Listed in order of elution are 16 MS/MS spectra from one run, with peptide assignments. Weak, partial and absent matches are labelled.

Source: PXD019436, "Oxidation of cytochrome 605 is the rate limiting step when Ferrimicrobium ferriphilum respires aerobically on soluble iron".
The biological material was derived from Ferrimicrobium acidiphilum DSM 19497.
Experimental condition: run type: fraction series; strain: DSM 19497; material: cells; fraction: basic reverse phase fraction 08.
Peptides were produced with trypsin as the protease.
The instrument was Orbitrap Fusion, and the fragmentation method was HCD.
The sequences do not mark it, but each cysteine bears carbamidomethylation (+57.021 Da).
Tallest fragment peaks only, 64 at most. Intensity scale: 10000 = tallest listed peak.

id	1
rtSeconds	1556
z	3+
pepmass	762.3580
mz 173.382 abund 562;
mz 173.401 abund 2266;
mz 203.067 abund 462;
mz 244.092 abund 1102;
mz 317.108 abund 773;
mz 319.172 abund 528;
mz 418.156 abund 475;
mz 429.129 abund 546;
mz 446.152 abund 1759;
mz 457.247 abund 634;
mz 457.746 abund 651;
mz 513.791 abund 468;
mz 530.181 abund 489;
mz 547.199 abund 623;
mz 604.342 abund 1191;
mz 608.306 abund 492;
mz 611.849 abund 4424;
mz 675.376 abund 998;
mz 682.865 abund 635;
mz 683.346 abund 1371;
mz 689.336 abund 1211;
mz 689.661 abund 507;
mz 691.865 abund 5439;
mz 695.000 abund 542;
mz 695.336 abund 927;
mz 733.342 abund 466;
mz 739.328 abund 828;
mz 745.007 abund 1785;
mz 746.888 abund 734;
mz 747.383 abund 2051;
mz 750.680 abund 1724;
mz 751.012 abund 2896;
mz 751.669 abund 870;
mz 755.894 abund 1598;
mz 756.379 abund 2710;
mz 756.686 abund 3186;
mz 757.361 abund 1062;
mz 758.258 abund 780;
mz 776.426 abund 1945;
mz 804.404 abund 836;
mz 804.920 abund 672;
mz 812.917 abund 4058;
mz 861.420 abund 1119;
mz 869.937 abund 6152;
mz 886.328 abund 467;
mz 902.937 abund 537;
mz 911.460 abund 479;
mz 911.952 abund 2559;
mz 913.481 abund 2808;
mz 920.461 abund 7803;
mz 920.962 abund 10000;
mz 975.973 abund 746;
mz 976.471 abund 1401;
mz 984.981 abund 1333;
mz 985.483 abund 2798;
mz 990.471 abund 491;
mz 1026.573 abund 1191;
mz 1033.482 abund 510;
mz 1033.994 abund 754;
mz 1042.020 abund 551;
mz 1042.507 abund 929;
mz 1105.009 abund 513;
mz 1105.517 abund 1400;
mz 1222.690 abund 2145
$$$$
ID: SDNETNNQCPVLHTATAIGSR, secure, 99%
Ion assignments:
| m/z | ion |
|---|---|
| 319.172 | y3 |
| 604.342 | y6 |
| 675.376 | y7 |
| 776.426 | y8 |
| 913.481 | y9 |
| 457.247 | y9++ |
| 1026.573 | y10 |
| 513.791 | y10++ |
| 1222.690 | y12 |
| 611.849 | y12++ |
| 691.865 | y13++ |
| 755.894 | y14++ |
| 812.917 | y15++ |
| 869.937 | y16++ |
| 920.461 | y17++ |
| 984.981 | y18++ |
| 203.067 | b2 |
| 317.108 | b3 |
| 446.152 | b4 |
| 547.199 | b5 |
| 682.865 | y13-H2O++ |
| 683.346 | y13-NH3++ |
| 746.888 | y14-H2O++ |
| 747.383 | y14-NH3++ |
| 804.404 | y15-NH3++ |
| 861.420 | y16-NH3++ |
| 911.460 | y17-H2O++ |
| 911.952 | y17-NH3++ |
| 975.973 | y18-H2O++ |
| 976.471 | y18-NH3++ |
| 1033.482 | y19-NH3++ |
| 429.129 | b4-NH3 |
| 758.258 | b7-NH3 |
| 418.156 | a4 |
| 756.686 | p-NH3+++ |
| 244.092 | int. NE |
| 457.746 | y9++ M+1 |
| 920.962 | y17++ M+1 |
| 985.483 | y18++ M+1 |

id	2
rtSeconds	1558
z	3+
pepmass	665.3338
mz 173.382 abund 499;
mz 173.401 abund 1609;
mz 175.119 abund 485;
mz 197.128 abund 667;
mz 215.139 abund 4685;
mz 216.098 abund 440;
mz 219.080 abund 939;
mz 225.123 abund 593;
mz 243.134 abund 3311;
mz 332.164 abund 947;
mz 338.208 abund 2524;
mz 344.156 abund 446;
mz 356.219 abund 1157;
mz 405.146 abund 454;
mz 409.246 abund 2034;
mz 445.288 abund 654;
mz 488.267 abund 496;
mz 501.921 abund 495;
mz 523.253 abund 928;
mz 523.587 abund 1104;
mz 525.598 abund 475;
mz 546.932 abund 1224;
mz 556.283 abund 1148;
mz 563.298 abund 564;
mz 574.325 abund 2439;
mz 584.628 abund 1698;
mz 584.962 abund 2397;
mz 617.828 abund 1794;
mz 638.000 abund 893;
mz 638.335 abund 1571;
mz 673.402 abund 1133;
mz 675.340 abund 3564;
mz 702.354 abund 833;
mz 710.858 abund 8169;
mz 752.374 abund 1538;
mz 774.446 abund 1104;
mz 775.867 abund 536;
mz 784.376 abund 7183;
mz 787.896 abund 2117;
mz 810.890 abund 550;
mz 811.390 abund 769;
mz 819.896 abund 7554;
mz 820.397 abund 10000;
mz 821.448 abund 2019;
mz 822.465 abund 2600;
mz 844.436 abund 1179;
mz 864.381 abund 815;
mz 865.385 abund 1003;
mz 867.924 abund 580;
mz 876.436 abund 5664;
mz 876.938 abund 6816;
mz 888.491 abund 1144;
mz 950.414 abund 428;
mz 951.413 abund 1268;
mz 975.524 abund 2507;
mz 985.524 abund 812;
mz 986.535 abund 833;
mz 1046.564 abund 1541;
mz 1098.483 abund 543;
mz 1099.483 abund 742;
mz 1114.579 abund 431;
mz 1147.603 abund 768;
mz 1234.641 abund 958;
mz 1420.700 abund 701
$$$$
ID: EILAM[+15.9949]ADSTASNTVEAAKR, secure, 99%
Ion assignments:
| m/z | ion |
|---|---|
| 175.119 | y1 |
| 445.288 | y4 |
| 574.325 | y5 |
| 673.402 | y6 |
| 774.446 | y7 |
| 888.491 | y8 |
| 975.524 | y9 |
| 488.267 | y9++ |
| 1046.564 | y10 |
| 1147.603 | y11 |
| 1234.641 | y12 |
| 617.828 | y12++ |
| 675.340 | y13++ |
| 1420.700 | y14 |
| 710.858 | y14++ |
| 784.376 | y15++ |
| 819.896 | y16++ |
| 546.932 | y16+++ |
| 876.436 | y17++ |
| 584.628 | y17+++ |
| 243.134 | b2 |
| 356.219 | b3 |
| 752.374 | y15-CH4SO++ |
| 775.867 | y15-NH3++ |
| 787.896 | y16-CH4SO++ |
| 810.890 | y16-H2O++ |
| 811.390 | y16-NH3++ |
| 844.436 | y17-CH4SO++ |
| 867.924 | y17-NH3++ |
| 225.123 | b2-H2O |
| 338.208 | b3-H2O |
| 409.246 | b4-H2O |
| 556.283 | b5-H2O |
| 215.139 | a2 |
| 216.098 | int. NT |
| 219.080 | int. AM[+15.9949] |
| 332.164 | int. LAM[+15.9949] |
| 405.146 | int. AM[+15.9949]AD |
| 584.962 | y17+++ M+1 |
| 820.397 | y16++ M+1 |
| 876.938 | y17++ M+1 |

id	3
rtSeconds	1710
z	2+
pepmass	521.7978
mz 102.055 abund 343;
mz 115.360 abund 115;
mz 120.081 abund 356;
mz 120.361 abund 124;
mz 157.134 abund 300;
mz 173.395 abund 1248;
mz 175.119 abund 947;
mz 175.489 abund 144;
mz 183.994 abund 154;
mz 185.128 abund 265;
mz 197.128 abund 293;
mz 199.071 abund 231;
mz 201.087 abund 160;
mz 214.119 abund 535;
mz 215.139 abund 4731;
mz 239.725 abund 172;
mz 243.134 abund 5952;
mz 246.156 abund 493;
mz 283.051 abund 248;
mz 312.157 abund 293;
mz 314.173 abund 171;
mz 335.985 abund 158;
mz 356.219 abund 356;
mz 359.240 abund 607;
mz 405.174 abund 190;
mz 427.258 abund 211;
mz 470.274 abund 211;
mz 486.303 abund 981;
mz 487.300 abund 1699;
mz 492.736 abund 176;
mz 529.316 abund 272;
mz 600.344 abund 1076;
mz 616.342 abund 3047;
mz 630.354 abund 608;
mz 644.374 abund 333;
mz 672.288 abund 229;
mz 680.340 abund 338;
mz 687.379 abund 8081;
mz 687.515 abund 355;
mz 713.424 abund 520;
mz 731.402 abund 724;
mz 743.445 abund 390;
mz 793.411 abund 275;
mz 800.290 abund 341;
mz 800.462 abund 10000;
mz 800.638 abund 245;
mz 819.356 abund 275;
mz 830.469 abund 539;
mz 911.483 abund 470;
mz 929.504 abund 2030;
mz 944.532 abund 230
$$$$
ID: LEIAEQLAR, secure, 99%
Ion assignments:
| m/z | ion |
|---|---|
| 175.119 | y1 |
| 246.156 | y2 |
| 359.240 | y3 |
| 487.300 | y4 |
| 616.342 | y5 |
| 687.379 | y6 |
| 800.462 | y7 |
| 929.504 | y8 |
| 243.134 | b2 |
| 356.219 | b3 |
| 427.258 | b4 |
| 470.274 | y4-NH3 |
| 215.139 | a2 |
| 157.134 | int. IA-CO |
| 185.128 | int. IA |
| 201.087 | int. AE |
| 314.173 | int. EIA |
| 102.055 | immonium E |

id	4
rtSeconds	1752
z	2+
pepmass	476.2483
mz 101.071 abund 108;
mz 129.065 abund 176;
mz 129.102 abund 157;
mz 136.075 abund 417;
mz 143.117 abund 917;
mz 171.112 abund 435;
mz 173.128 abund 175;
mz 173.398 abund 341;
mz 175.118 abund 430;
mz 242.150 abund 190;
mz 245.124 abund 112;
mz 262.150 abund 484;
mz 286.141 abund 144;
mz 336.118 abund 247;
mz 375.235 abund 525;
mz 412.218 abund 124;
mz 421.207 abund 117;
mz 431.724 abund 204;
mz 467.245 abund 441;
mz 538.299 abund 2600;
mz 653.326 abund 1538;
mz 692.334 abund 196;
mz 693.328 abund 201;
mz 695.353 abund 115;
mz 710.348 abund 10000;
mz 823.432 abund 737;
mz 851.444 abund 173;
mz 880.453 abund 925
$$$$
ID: AGIGDYLSR, secure, 99%
Ion assignments:
| m/z | ion |
|---|---|
| 175.118 | y1 |
| 262.150 | y2 |
| 375.235 | y3 |
| 538.299 | y4 |
| 653.326 | y5 |
| 710.348 | y6 |
| 823.432 | y7 |
| 412.218 | y7++ |
| 880.453 | y8 |
| 129.065 | b2 |
| 242.150 | b3 |
| 245.124 | y2-NH3 |
| 692.334 | y6-H2O |
| 693.328 | y6-NH3 |
| 431.724 | y8-H2O++ |
| 101.071 | a2 |
| 467.245 | p-H2O++ |
| 143.117 | int. GI-CO |
| 171.112 | int. GI |
| 286.141 | int. IGD |
| 336.118 | int. GDY |
| 136.075 | immonium Y |

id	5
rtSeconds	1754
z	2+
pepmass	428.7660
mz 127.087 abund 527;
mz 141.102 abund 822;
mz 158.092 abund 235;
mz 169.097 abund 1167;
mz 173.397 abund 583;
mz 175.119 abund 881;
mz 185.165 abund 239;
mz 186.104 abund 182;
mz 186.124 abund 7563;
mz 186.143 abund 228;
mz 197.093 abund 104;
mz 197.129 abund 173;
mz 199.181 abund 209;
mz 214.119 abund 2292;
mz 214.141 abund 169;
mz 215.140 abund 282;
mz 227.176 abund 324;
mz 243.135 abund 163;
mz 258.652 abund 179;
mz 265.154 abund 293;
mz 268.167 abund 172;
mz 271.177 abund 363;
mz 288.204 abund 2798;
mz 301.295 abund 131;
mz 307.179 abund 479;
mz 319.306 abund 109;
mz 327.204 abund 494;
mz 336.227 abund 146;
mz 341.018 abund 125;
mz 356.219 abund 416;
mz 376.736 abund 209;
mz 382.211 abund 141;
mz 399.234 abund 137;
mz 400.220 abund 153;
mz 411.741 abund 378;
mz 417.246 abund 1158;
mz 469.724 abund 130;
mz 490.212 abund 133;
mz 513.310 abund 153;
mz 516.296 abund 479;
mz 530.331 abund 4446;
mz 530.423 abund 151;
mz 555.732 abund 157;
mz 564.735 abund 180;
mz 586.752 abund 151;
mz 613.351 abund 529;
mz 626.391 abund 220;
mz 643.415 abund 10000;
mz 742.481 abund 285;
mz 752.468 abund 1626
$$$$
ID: NVILEIR, secure, 99%
Ion assignments:
| m/z | ion |
|---|---|
| 175.119 | y1 |
| 288.204 | y2 |
| 417.246 | y3 |
| 530.331 | y4 |
| 643.415 | y5 |
| 742.481 | y6 |
| 214.119 | b2 |
| 327.204 | b3 |
| 158.092 | y1-NH3 |
| 271.177 | y2-NH3 |
| 399.234 | y3-H2O |
| 400.220 | y3-NH3 |
| 626.391 | y5-NH3 |
| 197.093 | b2-NH3 |
| 186.124 | a2 |
| 199.181 | int. IL-CO |
| 215.140 | int. LE-CO |
| 227.176 | int. IL |
| 243.135 | int. LE |
| 356.219 | int. ILE |

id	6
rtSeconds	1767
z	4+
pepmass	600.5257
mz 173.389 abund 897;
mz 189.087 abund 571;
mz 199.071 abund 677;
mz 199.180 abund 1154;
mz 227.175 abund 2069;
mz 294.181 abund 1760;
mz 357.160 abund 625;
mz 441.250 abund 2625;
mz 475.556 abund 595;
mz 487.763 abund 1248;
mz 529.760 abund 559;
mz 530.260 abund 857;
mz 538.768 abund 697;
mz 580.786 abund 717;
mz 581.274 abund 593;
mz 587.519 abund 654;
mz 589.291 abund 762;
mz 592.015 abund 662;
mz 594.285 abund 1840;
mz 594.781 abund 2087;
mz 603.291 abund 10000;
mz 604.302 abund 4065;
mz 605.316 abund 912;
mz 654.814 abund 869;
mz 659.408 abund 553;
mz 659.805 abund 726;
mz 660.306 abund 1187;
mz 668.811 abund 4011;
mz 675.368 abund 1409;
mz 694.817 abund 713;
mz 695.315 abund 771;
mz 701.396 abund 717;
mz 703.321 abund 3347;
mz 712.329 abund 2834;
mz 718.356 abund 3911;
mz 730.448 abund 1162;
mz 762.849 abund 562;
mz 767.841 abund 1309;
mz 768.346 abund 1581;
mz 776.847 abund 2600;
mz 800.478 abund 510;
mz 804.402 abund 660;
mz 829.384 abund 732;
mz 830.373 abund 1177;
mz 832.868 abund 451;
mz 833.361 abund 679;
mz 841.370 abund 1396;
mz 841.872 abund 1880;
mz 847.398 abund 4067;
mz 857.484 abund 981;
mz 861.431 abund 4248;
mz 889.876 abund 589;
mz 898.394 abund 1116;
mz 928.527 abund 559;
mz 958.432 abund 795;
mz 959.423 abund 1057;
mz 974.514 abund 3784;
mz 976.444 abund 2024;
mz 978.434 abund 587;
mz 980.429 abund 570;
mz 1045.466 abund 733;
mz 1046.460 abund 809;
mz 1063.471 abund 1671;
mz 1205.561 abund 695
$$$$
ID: CPVHERPVTEMSEENYFFK, secure, 99%
Ion assignments:
| m/z | ion |
|---|---|
| 294.181 | y2 |
| 441.250 | y3 |
| 718.356 | y5 |
| 847.398 | y6 |
| 976.444 | y7 |
| 1063.471 | y8 |
| 357.160 | b3 |
| 538.768 | b9++ |
| 603.291 | b10++ |
| 668.811 | b11++ |
| 712.329 | b12++ |
| 776.847 | b13++ |
| 841.370 | b14++ |
| 898.394 | b15++ |
| 829.384 | y6-H2O |
| 830.373 | y6-NH3 |
| 958.432 | y7-H2O |
| 959.423 | y7-NH3 |
| 1045.466 | y8-H2O |
| 529.760 | b9-H2O++ |
| 530.260 | b9-NH3++ |
| 594.285 | b10-H2O++ |
| 594.781 | b10-NH3++ |
| 659.805 | b11-H2O++ |
| 703.321 | b12-H2O++ |
| 767.841 | b13-H2O++ |
| 889.876 | b15-NH3++ |
| 768.346 | b13-H2O++ M+1 |
| 841.872 | b14++ M+1 |
| 1046.460 | y8-H2O M+1 |

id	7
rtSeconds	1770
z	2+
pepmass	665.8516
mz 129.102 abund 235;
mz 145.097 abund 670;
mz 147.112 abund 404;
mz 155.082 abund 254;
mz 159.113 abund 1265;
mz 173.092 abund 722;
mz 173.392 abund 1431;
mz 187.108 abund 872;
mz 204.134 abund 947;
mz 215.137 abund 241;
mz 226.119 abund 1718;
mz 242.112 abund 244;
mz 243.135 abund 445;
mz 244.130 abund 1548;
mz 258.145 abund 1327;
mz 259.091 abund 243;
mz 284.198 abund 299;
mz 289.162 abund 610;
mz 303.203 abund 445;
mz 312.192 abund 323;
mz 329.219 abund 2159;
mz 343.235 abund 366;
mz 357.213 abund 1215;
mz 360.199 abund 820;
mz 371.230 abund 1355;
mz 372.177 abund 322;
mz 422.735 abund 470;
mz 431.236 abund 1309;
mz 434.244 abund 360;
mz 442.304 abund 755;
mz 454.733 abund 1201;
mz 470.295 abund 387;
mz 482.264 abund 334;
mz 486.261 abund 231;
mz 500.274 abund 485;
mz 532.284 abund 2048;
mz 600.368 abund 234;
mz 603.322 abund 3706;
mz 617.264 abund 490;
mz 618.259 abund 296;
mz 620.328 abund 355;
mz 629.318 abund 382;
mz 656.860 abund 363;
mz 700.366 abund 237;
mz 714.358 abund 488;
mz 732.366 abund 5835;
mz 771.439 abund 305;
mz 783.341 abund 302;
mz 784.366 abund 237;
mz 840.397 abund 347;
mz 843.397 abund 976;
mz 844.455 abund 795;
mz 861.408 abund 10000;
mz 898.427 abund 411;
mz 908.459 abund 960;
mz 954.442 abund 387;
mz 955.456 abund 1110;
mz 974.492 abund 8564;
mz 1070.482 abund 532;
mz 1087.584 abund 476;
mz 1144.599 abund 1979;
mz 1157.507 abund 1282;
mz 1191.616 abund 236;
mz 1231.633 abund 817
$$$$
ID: VSGLLEEATAAGGR, secure, 99%
Ion assignments:
| m/z | ion |
|---|---|
| 289.162 | y3 |
| 360.199 | y4 |
| 431.236 | y5 |
| 532.284 | y6 |
| 603.322 | y7 |
| 732.366 | y8 |
| 861.408 | y9 |
| 974.492 | y10 |
| 1087.584 | y11 |
| 1144.599 | y12 |
| 1231.633 | y13 |
| 187.108 | b2 |
| 244.130 | b3 |
| 357.213 | b4 |
| 470.295 | b5 |
| 714.358 | y8-H2O |
| 843.397 | y9-H2O |
| 226.119 | b3-H2O |
| 159.113 | a2 |
| 329.219 | a4 |
| 442.304 | a5 |
| 145.097 | int. AT-CO |
| 155.082 | int. AT-H2O |
| 173.092 | int. AT |
| 243.135 | int. LE |
| 258.145 | int. SGL |
| 259.091 | int. EE |
| 284.198 | int. GLL |
| 371.230 | int. SGLL |
| 372.177 | int. LEE |

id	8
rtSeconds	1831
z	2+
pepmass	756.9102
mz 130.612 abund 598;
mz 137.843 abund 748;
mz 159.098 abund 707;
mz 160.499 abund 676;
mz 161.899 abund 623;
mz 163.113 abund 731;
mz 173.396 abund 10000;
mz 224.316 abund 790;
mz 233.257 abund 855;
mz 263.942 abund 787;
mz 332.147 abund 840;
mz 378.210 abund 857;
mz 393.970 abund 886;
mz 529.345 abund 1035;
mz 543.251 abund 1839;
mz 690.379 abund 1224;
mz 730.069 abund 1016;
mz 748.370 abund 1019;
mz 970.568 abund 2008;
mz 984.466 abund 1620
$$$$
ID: GRVDDLAAADILQR, uncertain, 60%
Ion assignments:
| m/z | ion |
|---|---|
| 529.345 | y4 |
| 970.568 | y9 |
| 543.251 | b5 |
| 984.466 | b10 |

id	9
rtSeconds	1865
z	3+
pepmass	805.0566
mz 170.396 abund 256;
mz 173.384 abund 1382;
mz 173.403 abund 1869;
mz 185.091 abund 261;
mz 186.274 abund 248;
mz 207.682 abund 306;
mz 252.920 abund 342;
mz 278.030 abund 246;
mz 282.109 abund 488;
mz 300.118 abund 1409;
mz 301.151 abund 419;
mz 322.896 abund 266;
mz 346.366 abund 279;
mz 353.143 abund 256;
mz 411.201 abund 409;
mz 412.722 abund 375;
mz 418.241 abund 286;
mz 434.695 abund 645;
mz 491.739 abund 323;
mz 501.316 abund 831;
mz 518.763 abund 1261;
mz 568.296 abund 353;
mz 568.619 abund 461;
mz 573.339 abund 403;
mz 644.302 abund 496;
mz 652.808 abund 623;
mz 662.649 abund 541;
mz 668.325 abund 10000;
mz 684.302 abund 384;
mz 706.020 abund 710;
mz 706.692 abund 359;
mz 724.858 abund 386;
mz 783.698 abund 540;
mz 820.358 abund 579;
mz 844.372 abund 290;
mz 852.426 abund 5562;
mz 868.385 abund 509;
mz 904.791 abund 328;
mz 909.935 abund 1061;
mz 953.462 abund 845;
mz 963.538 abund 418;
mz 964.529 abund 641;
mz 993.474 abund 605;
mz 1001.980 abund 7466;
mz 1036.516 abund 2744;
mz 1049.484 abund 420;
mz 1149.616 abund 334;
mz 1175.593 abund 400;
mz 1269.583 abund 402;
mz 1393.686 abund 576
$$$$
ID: [-17.0265]-QWIPSDPSAQNAVPDAHDPTKR, probable, 90%
Ion assignments:
| m/z | ion |
|---|---|
| 501.316 | y4 |
| 412.722 | y7++ |
| 1036.516 | y9 |
| 518.763 | y9++ |
| 568.296 | y10++ |
| 724.858 | y13++ |
| 852.426 | y16++ |
| 909.935 | y17++ |
| 953.462 | y18++ |
| 1001.980 | y19++ |
| 668.325 | y19+++ |
| 706.020 | y20+++ |
| 411.201 | b3 |
| 993.474 | y19-NH3++ |
| 185.091 | int. PS |
| 282.109 | int. PSD-H2O |
| 300.118 | int. PSD |

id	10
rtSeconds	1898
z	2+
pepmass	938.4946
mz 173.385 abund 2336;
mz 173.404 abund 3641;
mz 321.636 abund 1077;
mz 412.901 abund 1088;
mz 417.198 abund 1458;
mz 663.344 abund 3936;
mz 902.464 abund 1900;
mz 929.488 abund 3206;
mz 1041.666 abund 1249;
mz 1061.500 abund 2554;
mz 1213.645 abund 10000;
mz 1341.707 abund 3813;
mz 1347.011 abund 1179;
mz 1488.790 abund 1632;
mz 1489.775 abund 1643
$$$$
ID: KGTTFGAPTLGEVELAER, uncertain, 60%
Ion assignments:
| m/z | ion |
|---|---|
| 902.464 | y8 |
| 1213.645 | y11 |
| 1341.707 | y13 |
| 1488.790 | y14 |
| 663.344 | b7 |
| 929.488 | p-H2O++ |

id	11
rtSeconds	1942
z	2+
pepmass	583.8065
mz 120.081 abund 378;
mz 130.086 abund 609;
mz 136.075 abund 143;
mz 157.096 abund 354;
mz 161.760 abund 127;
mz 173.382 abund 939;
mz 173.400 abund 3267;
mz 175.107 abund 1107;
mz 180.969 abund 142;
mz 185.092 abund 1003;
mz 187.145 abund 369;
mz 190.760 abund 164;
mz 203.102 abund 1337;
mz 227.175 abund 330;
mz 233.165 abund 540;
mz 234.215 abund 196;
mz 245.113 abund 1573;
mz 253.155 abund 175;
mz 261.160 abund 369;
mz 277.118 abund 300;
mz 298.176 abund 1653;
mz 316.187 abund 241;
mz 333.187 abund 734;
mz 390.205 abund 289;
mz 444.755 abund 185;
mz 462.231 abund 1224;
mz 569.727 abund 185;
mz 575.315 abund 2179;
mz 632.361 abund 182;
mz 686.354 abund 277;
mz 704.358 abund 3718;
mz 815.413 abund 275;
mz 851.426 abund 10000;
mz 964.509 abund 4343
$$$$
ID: TTIFELEASR, secure, 99%
Ion assignments:
| m/z | ion |
|---|---|
| 333.187 | y3 |
| 462.231 | y4 |
| 575.315 | y5 |
| 704.358 | y6 |
| 851.426 | y7 |
| 964.509 | y8 |
| 203.102 | b2 |
| 316.187 | b3 |
| 185.092 | b2-H2O |
| 298.176 | b3-H2O |
| 175.107 | a2 |
| 233.165 | int. IF-CO |
| 261.160 | int. IF |
| 277.118 | int. FE |
| 390.205 | int. IFE |
| 120.081 | immonium F |

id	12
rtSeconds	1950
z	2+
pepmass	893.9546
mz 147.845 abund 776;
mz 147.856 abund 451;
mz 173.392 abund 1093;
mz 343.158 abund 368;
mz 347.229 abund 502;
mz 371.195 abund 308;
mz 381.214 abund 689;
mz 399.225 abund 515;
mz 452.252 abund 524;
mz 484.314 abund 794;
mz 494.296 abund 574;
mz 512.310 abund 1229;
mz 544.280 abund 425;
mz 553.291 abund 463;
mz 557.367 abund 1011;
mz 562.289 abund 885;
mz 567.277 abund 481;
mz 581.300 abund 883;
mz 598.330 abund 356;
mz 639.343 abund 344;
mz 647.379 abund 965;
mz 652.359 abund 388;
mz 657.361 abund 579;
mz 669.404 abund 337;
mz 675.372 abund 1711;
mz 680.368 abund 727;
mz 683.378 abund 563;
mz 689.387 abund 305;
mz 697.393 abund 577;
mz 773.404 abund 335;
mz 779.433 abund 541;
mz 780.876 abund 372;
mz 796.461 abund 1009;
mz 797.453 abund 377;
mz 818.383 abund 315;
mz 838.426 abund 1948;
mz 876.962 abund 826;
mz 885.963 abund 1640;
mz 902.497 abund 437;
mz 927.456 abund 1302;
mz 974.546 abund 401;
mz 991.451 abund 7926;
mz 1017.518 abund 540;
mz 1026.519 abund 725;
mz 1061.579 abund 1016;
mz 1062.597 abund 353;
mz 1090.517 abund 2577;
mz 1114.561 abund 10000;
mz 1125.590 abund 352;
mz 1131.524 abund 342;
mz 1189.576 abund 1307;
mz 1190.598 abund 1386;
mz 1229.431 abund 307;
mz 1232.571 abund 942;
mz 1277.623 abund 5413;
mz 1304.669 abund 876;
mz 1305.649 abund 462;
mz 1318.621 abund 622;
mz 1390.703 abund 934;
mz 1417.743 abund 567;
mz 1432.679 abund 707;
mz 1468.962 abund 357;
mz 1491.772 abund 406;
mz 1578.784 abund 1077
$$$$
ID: IGLANEVVPSQLM[+15.9949]DER, probable, 90%
Ion assignments:
| m/z | ion |
|---|---|
| 991.451 | y8 |
| 1090.517 | y9 |
| 1189.576 | y10 |
| 1318.621 | y11 |
| 1432.679 | y12 |
| 598.330 | b6 |
| 697.393 | b7 |
| 796.461 | b8 |
| 927.456 | y8-CH4SO |
| 1026.519 | y9-CH4SO |
| 1125.590 | y10-CH4SO |
| 452.252 | b5-NH3 |
| 581.300 | b6-NH3 |
| 680.368 | b7-NH3 |
| 779.433 | b8-NH3 |

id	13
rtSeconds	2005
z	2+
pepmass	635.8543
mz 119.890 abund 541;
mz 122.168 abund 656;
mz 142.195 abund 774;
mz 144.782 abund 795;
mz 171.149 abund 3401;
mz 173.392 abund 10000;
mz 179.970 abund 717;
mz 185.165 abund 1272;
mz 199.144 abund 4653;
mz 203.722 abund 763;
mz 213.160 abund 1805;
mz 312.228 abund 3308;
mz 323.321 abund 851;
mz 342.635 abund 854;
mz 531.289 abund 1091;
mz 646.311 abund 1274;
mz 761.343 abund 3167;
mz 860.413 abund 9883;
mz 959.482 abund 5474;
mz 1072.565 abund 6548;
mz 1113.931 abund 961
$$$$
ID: VVLVVDDLAGDR, secure, 99%
Ion assignments:
| m/z | ion |
|---|---|
| 531.289 | y5 |
| 646.311 | y6 |
| 761.343 | y7 |
| 860.413 | y8 |
| 959.482 | y9 |
| 1072.565 | y10 |
| 199.144 | b2 |
| 312.228 | b3 |
| 171.149 | a2 |
| 185.165 | int. VL-CO |
| 213.160 | int. VL |

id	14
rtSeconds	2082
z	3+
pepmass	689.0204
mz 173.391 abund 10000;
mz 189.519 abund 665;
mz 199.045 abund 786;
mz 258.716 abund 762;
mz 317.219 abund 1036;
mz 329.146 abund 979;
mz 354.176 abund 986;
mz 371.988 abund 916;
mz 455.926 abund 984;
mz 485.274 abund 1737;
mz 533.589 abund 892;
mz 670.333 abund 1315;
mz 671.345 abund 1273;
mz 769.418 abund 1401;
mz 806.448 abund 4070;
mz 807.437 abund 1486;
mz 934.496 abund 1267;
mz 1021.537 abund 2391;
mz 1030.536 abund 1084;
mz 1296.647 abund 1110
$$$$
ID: AEQIEVVSSTSQFNDIGIK, probable, 90%
Ion assignments:
| m/z | ion |
|---|---|
| 317.219 | y3 |
| 806.448 | y7 |
| 934.496 | y8 |
| 1021.537 | y9 |
| 1296.647 | y12 |
| 329.146 | b3 |
| 670.333 | b6 |
| 769.418 | b7 |

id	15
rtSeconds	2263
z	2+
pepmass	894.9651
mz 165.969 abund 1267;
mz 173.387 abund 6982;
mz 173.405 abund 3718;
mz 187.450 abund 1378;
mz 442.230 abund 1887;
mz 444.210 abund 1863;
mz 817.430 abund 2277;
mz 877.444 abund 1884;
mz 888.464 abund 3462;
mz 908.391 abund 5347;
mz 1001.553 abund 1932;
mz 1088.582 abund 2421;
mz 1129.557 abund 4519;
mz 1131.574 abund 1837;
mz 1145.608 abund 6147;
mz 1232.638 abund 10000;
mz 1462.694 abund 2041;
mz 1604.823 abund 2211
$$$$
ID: AIDSGLSGSLAEGLELEK, probable, 90%
Ion assignments:
| m/z | ion |
|---|---|
| 817.430 | y7 |
| 888.464 | y8 |
| 1001.553 | y9 |
| 1088.582 | y10 |
| 1145.608 | y11 |
| 1232.638 | y12 |
| 444.210 | b5 |

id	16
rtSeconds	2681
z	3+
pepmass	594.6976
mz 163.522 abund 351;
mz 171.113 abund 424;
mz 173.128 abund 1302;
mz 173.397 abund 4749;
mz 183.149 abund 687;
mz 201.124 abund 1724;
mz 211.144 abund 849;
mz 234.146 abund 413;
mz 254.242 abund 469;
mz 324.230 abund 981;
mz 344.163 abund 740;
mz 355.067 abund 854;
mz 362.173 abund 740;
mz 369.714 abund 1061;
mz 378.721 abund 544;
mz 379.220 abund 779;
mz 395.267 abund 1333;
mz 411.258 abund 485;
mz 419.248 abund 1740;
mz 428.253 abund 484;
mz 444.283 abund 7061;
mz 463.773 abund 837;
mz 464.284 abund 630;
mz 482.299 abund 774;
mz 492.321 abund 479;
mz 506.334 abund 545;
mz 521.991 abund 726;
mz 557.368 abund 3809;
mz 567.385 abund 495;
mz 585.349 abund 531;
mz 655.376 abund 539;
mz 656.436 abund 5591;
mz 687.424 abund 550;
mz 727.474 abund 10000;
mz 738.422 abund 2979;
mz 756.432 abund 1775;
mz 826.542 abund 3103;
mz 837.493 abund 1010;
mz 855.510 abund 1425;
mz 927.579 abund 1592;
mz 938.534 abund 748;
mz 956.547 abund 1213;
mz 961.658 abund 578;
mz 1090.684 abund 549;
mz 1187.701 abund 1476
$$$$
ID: LSPLLAPYTVAVLPLSK, secure, 99%
Ion assignments:
| m/z | ion |
|---|---|
| 234.146 | y2 |
| 444.283 | y4 |
| 557.368 | y5 |
| 656.436 | y6 |
| 727.474 | y7 |
| 826.542 | y8 |
| 1187.701 | y11 |
| 201.124 | b2 |
| 411.258 | b4 |
| 956.547 | b9 |
| 585.349 | y11-H2O++ |
| 506.334 | b5-H2O |
| 837.493 | b8-H2O |
| 938.534 | b9-H2O |
| 173.128 | a2 |
| 171.113 | int. VA |
| 183.149 | int. PL-CO |
| 211.144 | int. PL |
| 324.230 | int. PLL |
| 344.163 | int. PYT-H2O |
| 362.173 | int. PYT |
| 395.267 | int. PLLA |
| 492.321 | int. PLLAP |